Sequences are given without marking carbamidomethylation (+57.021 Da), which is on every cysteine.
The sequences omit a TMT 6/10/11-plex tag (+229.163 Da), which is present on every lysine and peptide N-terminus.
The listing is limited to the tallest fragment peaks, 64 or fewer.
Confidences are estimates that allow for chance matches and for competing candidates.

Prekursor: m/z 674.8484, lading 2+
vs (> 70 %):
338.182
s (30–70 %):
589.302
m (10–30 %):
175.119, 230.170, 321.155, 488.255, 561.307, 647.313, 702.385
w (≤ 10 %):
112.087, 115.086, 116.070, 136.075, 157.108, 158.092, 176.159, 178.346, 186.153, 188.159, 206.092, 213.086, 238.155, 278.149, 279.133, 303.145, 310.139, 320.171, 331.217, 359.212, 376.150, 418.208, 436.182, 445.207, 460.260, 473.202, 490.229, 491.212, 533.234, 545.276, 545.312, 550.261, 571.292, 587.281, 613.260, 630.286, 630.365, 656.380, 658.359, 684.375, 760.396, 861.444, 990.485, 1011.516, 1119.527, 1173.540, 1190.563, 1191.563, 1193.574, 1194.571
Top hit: EETIPPDYR
Conf.: 0.99
Competing matches: none
Modifications: only the fixed ones
Formula: C57[13C]4H94N13[15N]O20
Intensity explained: 82%
Source protein: Calpastatin (CAST, P20810)
Protein positions: 474-482
Organism: Homo sapiens
Peaks accounted for:
175.119	y1
338.182	y2
550.261	y4
647.313	y5
760.396	y6
861.444	y7
990.485	y8
359.212	b1
488.255	b2
589.302	b3
702.385	b4
1011.516	b7
157.108	y1-18
158.092	y1-17
320.171	y2-18
321.155	y2-17
436.182	y3-17
533.234	y4-17
630.286	y5-17
571.292	b3-18
684.375	b4-18
331.217	a1
460.260	a2
561.307	a3
213.086	PD internal
310.139	PPD internal
376.150	PDY internal
473.202	PPDY internal
112.087	imm R-17
136.075	imm Y
230.170	intact tag

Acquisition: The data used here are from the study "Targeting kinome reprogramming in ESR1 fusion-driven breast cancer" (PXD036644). Species in the dataset: Homo sapiens and Mus musculus. Sample conditions: material: patient-derived xenograft tumor; clinical group: ER-positive breast cancer; fraction: 05. Proteolytic enzyme: trypsin. For these measurements the instrument was LTQ Orbitrap and fragmentation was done by HCD.